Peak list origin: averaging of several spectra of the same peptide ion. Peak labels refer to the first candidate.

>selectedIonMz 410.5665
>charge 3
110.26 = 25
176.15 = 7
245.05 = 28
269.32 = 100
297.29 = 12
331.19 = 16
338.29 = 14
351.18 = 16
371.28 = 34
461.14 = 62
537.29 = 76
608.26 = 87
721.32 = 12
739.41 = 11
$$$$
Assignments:
245.05,y2-NH3
331.19,y3-H2O
338.29,b3-NH3
Peptide: VVRPLASSASDK
Assignment confidence: about even

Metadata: This one is from Zea mays. The peptide ions were fragmented by HCD. MS2 resolution: low (0.5 m/z tolerance).